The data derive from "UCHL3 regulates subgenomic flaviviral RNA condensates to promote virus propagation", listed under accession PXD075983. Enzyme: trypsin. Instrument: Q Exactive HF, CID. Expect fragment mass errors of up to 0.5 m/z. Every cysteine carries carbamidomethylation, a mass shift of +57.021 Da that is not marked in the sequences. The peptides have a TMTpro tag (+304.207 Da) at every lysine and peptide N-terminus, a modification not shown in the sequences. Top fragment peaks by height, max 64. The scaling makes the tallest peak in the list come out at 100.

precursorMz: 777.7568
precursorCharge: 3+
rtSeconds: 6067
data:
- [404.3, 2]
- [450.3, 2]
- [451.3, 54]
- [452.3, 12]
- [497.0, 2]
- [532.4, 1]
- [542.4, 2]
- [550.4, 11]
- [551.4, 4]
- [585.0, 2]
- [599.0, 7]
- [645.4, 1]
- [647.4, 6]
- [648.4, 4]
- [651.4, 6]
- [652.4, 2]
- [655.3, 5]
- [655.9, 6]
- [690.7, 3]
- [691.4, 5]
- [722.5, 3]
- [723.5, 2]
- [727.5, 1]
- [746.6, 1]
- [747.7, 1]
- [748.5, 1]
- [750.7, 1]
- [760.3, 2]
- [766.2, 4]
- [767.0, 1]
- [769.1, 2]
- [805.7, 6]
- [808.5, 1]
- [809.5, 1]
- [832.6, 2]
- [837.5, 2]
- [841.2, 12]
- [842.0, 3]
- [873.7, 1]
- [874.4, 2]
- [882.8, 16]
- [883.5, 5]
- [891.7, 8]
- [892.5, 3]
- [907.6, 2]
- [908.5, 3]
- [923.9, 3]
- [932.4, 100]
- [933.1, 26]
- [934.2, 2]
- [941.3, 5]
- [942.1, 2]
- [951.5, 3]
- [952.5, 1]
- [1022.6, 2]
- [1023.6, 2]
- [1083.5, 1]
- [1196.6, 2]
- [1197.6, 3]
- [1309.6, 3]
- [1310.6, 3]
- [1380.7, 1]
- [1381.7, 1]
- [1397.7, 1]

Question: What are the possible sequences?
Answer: VSGVECM(ox)IIANDATVK - confident

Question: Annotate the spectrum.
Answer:
404.3: b1
451.3: y1
452.3: y1 isotope
550.4: y2
551.4: y2 isotope
599.0: b8^2+
647.4: b4
651.4: y3
652.4: y3 isotope
655.3: b9^2+
722.5: y4
723.5: y4 isotope
841.2: b13^2+
882.8: b14-H2O^2+ or b14-NH3^2+
891.7: b14^2+
908.5: a6
932.4: b15-H2O^2+
951.5: y6
952.5: y6 isotope
1022.6: y7
1196.6: b8
1309.6: b9
1380.7: b10
1381.7: b10 isotope

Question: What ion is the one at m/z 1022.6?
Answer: The m/z 1022.6 peak is y7, meaning the last 7 residues (ANDATVK), charge 1+.

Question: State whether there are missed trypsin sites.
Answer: The peptide contains none.